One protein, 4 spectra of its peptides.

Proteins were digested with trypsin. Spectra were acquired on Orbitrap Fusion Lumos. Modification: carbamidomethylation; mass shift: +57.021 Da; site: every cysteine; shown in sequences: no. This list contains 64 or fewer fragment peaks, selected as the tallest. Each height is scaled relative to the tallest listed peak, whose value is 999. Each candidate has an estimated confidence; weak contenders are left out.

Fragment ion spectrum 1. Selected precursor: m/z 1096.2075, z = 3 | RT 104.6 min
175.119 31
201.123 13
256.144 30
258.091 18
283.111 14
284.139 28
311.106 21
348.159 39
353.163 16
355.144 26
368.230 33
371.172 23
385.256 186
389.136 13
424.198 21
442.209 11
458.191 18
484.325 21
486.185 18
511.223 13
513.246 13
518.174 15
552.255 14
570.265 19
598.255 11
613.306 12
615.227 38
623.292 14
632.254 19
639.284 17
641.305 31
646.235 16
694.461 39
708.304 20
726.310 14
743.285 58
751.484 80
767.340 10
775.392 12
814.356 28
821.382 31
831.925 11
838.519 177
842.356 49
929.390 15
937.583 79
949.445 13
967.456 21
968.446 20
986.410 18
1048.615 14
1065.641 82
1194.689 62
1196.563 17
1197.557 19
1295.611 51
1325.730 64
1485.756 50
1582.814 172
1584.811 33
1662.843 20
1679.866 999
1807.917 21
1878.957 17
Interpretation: TVM[Oxidation]YSQLQPWSAAGAPPCMEQVSGPLVPLR (99%)
Ion assignments: 175.119 (y1) | 201.123 (b2) | 256.144 (int(PW-CO)) | 258.091 (int(PC)) | 283.111 (int(M[Oxidation]Y-CO)) | 284.139 (int(PW)) | 311.106 (int(M[Oxidation]Y)) | 348.159 (b3) | 353.163 (int(PWS-H2O)) | 355.144 (int(PPC)) | 368.230 (y3-NH3) | 371.172 (int(PWS)) | 385.256 (y3) | 442.209 (int(PWSA)) | 484.325 (y4) | 486.185 (int(PPCM)) | 511.223 (b4) | 513.246 (int(PWSAA)) | 518.174 (int(PCME)) | 570.265 (int(PWSAAG)) | 598.255 (b5) | 615.227 (int(PPCME)) | 646.235 (int(PCMEQ)) | 694.461 (y6) | 708.304 (b6-H2O) | 726.310 (b6) | 743.285 (int(PPCMEQ)) | 751.484 (y7) | 821.382 (b7-H2O) | 831.925 (y15-NH3^2) | 838.519 (y8) | 937.583 (y9) | 949.445 (b8-H2O) | 967.456 (b8) | 1048.615 (y10-NH3) | 1065.641 (y10) | 1194.689 (y11) | 1325.730 (y12) | 1485.756 (y13) | 1582.814 (y14) | 1662.843 (y15-NH3) | 1679.866 (y15) | 1807.917 (y17) | 1878.957 (y18)

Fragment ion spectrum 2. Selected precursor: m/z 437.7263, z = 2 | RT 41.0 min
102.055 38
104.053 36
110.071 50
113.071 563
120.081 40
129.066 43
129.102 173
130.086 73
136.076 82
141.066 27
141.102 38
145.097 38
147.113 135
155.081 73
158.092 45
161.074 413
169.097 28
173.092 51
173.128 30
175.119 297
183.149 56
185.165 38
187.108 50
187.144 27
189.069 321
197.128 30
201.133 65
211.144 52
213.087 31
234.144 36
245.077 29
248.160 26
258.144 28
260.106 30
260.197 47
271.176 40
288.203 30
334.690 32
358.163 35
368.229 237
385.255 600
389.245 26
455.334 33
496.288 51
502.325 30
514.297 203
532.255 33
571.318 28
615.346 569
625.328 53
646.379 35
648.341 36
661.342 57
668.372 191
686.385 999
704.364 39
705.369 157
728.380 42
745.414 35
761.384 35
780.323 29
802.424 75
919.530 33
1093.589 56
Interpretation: GMATEPLR (99%)
Ion assignments: 102.055 (imm E) | 104.053 (imm M) | 145.097 (int(AT-CO)) | 155.081 (int(AT-H2O)) | 158.092 (y1-NH3) | 161.074 (a2) | 173.092 (int(AT)) | 175.119 (y1) | 183.149 (int(PL-CO)) | 189.069 (b2) | 211.144 (int(PL)) | 260.106 (b3) | 271.176 (y2-NH3) | 288.203 (y2) | 334.690 (y6-H2O^2) | 368.229 (y3-NH3) | 385.255 (y3) | 496.288 (y4-H2O) | 514.297 (y4) | 615.346 (y5) | 668.372 (y6-H2O) | 686.385 (y6)

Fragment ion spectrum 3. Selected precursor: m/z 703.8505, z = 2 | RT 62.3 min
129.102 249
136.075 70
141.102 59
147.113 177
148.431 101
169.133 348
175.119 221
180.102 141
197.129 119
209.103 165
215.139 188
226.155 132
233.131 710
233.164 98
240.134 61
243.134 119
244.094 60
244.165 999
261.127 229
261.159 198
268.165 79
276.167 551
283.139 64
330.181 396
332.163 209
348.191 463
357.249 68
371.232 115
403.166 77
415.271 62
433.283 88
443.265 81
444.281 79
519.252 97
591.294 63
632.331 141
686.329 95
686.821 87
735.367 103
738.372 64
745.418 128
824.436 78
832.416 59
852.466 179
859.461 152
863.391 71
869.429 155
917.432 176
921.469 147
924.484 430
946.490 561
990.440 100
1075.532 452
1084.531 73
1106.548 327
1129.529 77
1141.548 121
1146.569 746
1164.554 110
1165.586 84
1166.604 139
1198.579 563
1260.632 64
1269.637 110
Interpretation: M[Oxidation]IAESNLLQDTR (99%)
Ion assignments: 175.119 (y1) | 197.129 (b2-CH4SO) | 233.131 (a2) | 261.127 (b2) | 268.165 (b3-CH4SO) | 276.167 (y2) | 332.163 (b3) | 519.252 (y4) | 632.331 (y5) | 745.418 (y6) | 859.461 (y7) | 946.490 (y8) | 1075.532 (y9) | 1129.529 (y10-NH3) | 1146.569 (y10)

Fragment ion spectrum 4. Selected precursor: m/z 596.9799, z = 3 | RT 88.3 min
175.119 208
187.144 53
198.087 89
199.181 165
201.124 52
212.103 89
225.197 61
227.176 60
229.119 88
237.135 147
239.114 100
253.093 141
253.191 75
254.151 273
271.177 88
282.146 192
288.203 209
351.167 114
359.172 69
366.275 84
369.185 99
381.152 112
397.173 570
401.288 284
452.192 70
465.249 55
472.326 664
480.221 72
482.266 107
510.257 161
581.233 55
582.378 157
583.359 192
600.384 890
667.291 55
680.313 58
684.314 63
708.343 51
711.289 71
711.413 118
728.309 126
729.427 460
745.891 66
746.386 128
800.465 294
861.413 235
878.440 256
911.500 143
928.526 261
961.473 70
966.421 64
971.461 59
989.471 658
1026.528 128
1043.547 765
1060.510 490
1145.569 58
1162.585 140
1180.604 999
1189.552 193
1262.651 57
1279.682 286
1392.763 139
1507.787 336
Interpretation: [Gln->pyro-Glu]-QGIDLVHDQAEQAILR (99%)
Ion assignments: 175.119 (y1) | 199.181 (int(IL-CO)) | 201.124 (int(ID-CO)) | 227.176 (int(IL)) | 229.119 (int(ID)) | 237.135 (int(VH)) | 253.093 (int(HD)) | 254.151 (a3) | 271.177 (y2-NH3) | 282.146 (b3) | 288.203 (y2) | 381.152 (int(HDQ)) | 397.173 (b4) | 401.288 (y3) | 452.192 (int(HDQA)) | 465.249 (int(DLVH)) | 472.326 (y4) | 480.221 (int(VHDQ)) | 482.266 (a5) | 510.257 (b5) | 583.359 (y5-NH3) | 600.384 (y5) | 711.413 (y6-H2O) | 729.427 (y6) | 745.891 (y13-NH3^2) | 746.386 (b7) | 800.465 (y7) | 861.413 (b8) | 911.500 (y8-NH3) | 928.526 (y8) | 961.473 (a9) | 971.461 (b9-H2O) | 989.471 (b9) | 1026.528 (y9-NH3) | 1043.547 (y9) | 1060.510 (b10) | 1180.604 (y10) | 1189.552 (b11) | 1262.651 (y11-NH3) | 1279.682 (y11) | 1392.763 (y12) | 1507.787 (y13)

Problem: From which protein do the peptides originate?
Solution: Tektin (g.23911, A0A1B6GN08, Cuerna arida).

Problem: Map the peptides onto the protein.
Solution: TVMYSQLQPWSAAGAPPCMEQVSGPLVPLR (5-34), GMATEPLR (79-86), MIAESNLLQDTR (183-194), QGIDLVHDQAEQAILR (222-237).

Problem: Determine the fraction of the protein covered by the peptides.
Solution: 66 of 504 residues, which is 13%.